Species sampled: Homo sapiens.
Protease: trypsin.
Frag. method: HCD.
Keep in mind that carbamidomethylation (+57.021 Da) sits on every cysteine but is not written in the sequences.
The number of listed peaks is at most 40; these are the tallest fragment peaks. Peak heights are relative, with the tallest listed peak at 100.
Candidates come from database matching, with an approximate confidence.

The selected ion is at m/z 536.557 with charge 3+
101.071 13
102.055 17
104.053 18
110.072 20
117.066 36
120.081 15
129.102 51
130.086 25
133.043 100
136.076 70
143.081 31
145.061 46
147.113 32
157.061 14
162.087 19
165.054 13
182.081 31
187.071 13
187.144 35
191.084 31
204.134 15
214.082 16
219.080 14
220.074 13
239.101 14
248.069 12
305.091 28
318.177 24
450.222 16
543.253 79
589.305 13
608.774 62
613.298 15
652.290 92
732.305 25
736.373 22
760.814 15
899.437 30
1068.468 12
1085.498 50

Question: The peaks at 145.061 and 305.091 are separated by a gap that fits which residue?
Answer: Gap of 160.030 observed, consistent with residue mass 160.031 for cysteine (C) with carbamidomethylation.

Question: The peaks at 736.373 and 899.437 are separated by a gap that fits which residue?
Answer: The gap amounts to 163.064; the matching residue is tyrosine (Y) at residue mass 163.063.

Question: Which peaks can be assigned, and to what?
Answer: 147.113 y1, 204.134 y2, 318.177 y3, 589.305 y5, 736.373 y6, 899.437 y7, 450.222 y7(2+), 1085.498 y9, 543.253 y9(2+), 608.774 y10(2+), 652.290 y11(2+), 732.305 y12(2+), 760.814 y13(2+), 145.061 b2, 305.091 b3, 129.102 y1-18, 130.086 y1-17, 1068.468 y9-17, 117.066 a2, 187.071 int(GE), 191.084 int(SM-28), 219.080 int(SM), 220.074 int(CS-28), 248.069 int(CS), 102.055 Imm-E, 104.053 Imm-M, 120.081 Imm-F, 133.043 Imm-C(cam), 136.076 Imm-Y

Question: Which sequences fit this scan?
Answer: SGCSMGEYFRDNGK
Probability: 0.99

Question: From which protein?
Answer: ATP synthase F(1) complex subunit alpha, mitochondrial (ATP5F1A, P25705), residues 292 to 305.